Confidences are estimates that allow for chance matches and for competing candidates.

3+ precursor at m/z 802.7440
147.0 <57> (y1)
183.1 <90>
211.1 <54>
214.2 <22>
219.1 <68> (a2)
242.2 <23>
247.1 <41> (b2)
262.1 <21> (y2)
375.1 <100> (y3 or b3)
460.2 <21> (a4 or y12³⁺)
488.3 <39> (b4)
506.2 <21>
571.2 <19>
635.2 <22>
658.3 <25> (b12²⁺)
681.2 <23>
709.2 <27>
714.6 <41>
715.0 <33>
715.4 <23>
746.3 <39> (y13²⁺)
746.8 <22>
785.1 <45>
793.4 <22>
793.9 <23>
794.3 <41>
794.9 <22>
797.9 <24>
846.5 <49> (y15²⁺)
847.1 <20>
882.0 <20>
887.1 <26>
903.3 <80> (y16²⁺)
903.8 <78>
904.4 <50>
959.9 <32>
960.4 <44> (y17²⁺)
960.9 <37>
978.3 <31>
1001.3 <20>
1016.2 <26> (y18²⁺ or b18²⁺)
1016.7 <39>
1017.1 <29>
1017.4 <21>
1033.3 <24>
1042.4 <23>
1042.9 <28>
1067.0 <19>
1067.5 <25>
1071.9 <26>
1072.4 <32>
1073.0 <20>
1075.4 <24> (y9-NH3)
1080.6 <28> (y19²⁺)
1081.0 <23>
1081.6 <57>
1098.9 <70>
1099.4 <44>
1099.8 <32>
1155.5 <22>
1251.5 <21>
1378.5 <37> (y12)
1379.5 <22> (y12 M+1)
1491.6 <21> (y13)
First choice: FVQLINTVLNGDQHFM(ox)SALDK (almost certain, 99%)
Mods: oxidation on M16 | Formula: C107H168N28O33S | Share of listed intensity explained: 34% | Bond coverage: 9 of 20 | Source protein: Cullin-2 (Cul2, Q9D4H8) | Position in protein: 350-370 | Measured neutral mass: 2405.210 Da | Order not fixed by the main ion series: F1-V2, Q3-L4, T7-V8, N10-D12, Q13-L19

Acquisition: Sample source (organism): Mus musculus. Protease used: trypsin. For these measurements the instrument was Orbitrap Fusion Lumos and fragmentation was done by HCD. The fragment scans are low resolution (about ±0.5 m/z).